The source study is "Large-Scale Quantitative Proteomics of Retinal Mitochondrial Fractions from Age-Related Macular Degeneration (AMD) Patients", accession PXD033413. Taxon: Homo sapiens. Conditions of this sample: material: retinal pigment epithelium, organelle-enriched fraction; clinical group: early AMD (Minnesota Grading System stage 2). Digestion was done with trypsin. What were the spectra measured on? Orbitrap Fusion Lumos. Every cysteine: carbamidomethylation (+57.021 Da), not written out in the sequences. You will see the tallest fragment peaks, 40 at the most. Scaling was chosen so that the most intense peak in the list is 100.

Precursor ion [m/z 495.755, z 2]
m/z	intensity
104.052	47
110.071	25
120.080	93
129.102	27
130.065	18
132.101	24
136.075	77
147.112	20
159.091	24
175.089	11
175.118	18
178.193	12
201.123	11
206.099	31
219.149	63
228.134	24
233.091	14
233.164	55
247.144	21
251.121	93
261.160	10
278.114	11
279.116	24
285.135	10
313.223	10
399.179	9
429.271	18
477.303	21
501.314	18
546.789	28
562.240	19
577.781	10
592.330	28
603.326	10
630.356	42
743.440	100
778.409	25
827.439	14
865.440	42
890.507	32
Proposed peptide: YNFHPSLL
Match confidence: 98%
Formula: C48H67N11O12; Theoretical neutral mass: 989.4971 Da; Matched intensity: 24%; Bond coverage: 4 of 7; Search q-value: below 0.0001; From protein: GPI-N-acetylgalactosamine transferase PGAP4 (PGAP4, Q9BRR3); Order not shown by the fragments: F3-H4, P5-L7
Fragment matches:
104.052	47	?
110.071	25	imm. H
120.080	93	imm. F
129.102	27	?
130.065	18	?
132.101	24	y1
136.075	77	imm. Y
147.112	20	?
159.091	24	?
175.089	11	?
175.118	18	?
178.193	12	?
201.123	11	?
206.099	31	?
219.149	63	?
228.134	24	?
233.091	14	?
233.164	55	?
247.144	21	?
251.121	93	?
261.160	10	?
278.114	11	b2
279.116	24	?
285.135	10	?
313.223	10	?
399.179	9	int NFH
429.271	18	y4
477.303	21	?
501.314	18	?
546.789	28	?
562.240	19	b4
577.781	10	?
592.330	28	?
603.326	10	?
630.356	42	?
743.440	100	?
778.409	25	?
827.439	14	y7
865.440	42	?
890.507	32	?
Likely also present: MFIGGLSWDTTKK/3 at m/z 495.26, with y1 147.112, b2 279.116, y4 477.303, y5 592.330, y6 778.409, y7 865.440